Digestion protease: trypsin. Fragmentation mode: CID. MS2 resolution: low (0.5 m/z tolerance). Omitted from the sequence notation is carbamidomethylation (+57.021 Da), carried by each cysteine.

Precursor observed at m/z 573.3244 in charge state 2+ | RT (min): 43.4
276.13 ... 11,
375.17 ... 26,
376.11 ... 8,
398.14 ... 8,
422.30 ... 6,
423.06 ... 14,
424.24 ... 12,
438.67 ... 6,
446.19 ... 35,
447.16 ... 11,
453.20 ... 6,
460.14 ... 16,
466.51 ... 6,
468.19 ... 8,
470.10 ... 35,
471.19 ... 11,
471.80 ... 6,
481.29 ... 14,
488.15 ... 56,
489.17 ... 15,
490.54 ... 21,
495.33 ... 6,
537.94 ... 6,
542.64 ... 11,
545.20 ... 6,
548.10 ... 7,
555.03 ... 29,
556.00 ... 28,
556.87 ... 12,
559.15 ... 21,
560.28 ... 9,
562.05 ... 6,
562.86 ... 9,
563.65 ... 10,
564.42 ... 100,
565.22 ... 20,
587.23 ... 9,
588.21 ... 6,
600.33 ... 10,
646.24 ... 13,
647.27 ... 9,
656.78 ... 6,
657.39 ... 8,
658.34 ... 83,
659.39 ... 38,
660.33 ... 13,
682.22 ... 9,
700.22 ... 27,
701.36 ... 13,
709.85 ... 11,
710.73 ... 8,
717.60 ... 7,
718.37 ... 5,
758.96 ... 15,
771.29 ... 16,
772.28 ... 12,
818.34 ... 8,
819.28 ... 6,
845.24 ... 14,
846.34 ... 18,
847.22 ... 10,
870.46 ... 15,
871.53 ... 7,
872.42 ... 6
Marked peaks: 276.13 -> y2 | 375.17 -> y3 or b4 | 446.19 -> y4 | 447.16 -> y4 13C | 470.10 -> b5-H2O | 471.19 -> b5-H2O 13C | 488.15 -> b5 | 489.17 -> b5 13C | 559.15 -> y5 | 560.28 -> y5 13C | 564.42 -> precursor-H2O 2+ | 587.23 -> b6 | 658.34 -> y6 | 659.39 -> y6 13C | 682.22 -> b7-H2O | 700.22 -> b7 | 701.36 -> b7 13C | 771.29 -> b8 or y7 | 870.46 -> b9 | 871.53 -> b9 13C
Suggested sequence: GTDTIVLAVEK [secure]
Elemental formula: C50H88N12O18
Precursor error: +0.3 ppm
Explained intensity: 54%
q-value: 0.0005
Neutral mass: 1144.634 Da